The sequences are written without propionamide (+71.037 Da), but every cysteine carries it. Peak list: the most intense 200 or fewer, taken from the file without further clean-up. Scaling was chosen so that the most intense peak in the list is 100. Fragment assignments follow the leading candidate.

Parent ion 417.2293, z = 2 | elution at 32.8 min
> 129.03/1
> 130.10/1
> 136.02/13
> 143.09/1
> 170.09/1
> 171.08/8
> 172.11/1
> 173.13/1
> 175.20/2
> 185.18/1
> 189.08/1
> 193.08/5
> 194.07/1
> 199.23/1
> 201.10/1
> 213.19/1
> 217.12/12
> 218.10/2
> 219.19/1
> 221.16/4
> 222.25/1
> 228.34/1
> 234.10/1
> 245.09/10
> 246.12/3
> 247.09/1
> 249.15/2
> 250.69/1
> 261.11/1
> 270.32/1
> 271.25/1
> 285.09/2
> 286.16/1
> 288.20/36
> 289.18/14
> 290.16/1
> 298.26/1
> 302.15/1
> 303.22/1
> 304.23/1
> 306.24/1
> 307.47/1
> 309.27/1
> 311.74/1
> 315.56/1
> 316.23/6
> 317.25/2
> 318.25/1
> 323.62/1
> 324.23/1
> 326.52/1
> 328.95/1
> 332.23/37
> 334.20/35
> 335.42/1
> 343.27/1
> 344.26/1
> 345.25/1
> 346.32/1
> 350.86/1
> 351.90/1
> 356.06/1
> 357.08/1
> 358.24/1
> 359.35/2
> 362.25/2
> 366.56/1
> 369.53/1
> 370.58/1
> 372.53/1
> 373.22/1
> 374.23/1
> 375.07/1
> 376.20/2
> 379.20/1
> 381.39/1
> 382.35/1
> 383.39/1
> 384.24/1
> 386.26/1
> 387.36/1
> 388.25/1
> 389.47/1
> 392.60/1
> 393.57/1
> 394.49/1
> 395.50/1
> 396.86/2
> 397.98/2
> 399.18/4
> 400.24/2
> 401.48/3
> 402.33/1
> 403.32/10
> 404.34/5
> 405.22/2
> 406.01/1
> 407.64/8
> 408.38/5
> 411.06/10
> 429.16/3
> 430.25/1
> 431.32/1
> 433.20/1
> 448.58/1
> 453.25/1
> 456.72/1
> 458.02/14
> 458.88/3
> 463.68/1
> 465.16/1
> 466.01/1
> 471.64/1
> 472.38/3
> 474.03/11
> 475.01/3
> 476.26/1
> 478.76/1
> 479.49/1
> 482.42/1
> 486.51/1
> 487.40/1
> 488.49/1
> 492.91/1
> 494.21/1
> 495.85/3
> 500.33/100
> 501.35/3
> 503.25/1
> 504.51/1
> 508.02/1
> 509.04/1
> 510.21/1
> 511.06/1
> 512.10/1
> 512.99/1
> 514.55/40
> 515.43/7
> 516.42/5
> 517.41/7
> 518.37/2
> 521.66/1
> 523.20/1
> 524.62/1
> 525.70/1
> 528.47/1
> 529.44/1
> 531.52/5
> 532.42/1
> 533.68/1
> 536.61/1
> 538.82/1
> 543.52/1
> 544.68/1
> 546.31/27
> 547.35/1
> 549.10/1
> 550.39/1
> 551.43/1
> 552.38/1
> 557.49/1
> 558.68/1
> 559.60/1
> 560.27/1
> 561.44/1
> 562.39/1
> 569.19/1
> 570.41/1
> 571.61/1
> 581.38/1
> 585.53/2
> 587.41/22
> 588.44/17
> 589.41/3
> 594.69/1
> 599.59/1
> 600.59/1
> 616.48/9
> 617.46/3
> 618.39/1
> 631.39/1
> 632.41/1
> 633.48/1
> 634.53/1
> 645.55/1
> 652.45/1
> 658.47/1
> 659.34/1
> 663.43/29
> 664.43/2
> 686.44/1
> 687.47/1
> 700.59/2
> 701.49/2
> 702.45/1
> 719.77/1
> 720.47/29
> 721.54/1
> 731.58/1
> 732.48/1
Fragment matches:
136.02 imm(Y)
171.08 b2
175.20 y1
288.20 y2
316.23 b3-H2O
332.23 y5^2
334.20 b3
403.32 y3
408.38 p-H2O^2
500.33 y4
501.35 y4 13C
546.31 b5
547.35 b5 13C
663.43 y5
664.43 y5 13C
720.47 y6
721.54 y6 13C
Shortlist:
#1 IGYPDIR (very high)
PTMs: none
Chemical formula: C38H60N10O11
Calculated mass: 832.4443 Da
Share of listed intensity explained: 50%
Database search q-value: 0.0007
Observed mass: 832.444 Da
Residues the ladder does not order: none

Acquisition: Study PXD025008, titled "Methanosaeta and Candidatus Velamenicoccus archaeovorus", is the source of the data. Sample conditions: run type: fraction series; organism: Methanosaeta and Candidatus Velamenicoccus archaeovorus (enrichment culture); material: cells; medium: methanogenic medium with limonene as carbon source; fraction: gel slice 10. Cleavage enzyme: trypsin. Spectra from LTQ Orbitrap Velos, fragmentation method CID. MS2 resolution: low (0.5 m/z tolerance).